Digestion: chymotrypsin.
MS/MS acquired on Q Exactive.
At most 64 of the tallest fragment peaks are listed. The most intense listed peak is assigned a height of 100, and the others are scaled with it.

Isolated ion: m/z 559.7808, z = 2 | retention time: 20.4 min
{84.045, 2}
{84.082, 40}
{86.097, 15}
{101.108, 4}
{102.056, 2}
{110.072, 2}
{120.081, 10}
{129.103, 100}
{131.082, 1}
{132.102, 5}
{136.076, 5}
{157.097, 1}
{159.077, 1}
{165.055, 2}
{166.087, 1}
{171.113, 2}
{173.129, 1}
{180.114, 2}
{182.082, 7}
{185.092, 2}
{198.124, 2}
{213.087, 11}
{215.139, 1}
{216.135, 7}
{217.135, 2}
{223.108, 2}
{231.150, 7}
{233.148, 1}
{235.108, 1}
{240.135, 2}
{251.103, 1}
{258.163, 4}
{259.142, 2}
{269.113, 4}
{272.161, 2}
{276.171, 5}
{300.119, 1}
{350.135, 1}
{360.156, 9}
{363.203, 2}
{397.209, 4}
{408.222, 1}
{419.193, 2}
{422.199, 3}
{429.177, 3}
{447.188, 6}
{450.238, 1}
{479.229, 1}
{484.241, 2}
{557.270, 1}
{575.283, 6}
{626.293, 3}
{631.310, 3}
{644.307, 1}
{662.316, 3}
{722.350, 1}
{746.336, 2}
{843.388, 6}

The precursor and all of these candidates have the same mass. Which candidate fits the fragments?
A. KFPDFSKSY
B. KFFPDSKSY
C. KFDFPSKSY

Select A (KFPDFSKSY).

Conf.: confident
Annotated peaks: K-17 immonium 84.082, a1 101.108, F immonium 120.081, Y immonium 136.076, y1 182.082, y2-18 251.103, b2-18 258.163, b2-17 259.142, y2 269.113, b2 276.171, y3 397.209, y7^2 422.199, y4 484.241, y5 631.310, b6 722.350, y6 746.336, y7 843.388